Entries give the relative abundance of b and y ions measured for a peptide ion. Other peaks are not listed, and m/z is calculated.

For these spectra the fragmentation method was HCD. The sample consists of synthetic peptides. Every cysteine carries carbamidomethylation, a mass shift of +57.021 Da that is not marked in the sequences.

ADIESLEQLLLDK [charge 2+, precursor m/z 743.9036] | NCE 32
147.113	18	y1
187.071	16	b2
262.140	35	y2
300.155	38	b3
375.224	41	y3
429.198	13	b4
488.308	38	y4
516.230	12	b5
594.330	3	y10++
601.392	24	y5
629.314	4	b6
650.872	1	y11++
729.451	24	y6
758.357	2	b7
858.493	80	y7
886.415	2	b8
971.577	48	y8
999.499	4	b9
1058.609	100	y9
1112.583	2	b10
1187.652	50	y10
1300.736	5	y11

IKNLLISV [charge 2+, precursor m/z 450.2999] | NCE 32
118.086	43	y1
205.118	100	y2
242.186	9	b2
318.202	4	y3
356.229	10	b3
469.313	22	b4
582.397	44	b5
695.481	12	b6
782.513	2	b7
786.508	16	y7

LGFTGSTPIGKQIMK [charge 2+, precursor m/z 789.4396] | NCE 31
147.113	30	y1
171.113	4	b2
278.153	29	y2
318.181	12	b3
391.237	10	y3
419.229	9	b4
457.778	7	y8++
476.250	3	b5
519.296	11	y4
580.329	14	y11++
594.325	3	b12++
630.853	33	y12++
704.412	35	y6
732.898	16	y14++
914.549	100	y8
1015.597	23	y9
1059.583	7	b11
1102.629	18	y10
1159.650	36	y11
1187.642	8	b12
1260.698	14	y12
1300.726	8	b13
1431.766	3	b14

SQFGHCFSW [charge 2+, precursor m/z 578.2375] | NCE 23
205.097	96	y1
216.098	64	b2
292.129	55	y2
363.166	7	b3
432.677	2	b7++
439.198	2	y3
470.692	8	y7++
476.193	18	b8++
534.721	4	y8++
557.247	7	b5
599.228	5	y4
717.277	8	b6
736.287	13	y5
793.309	20	y6
864.346	56	b7
940.377	92	y7
951.378	100	b8

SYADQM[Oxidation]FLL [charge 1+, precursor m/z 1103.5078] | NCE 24
437.167	5	b4
539.290	21	y4
565.225	10	b5
667.348	10	y5
712.261	42	b6
782.375	6	y6
853.412	16	y7
859.329	64	b7
972.413	100	b8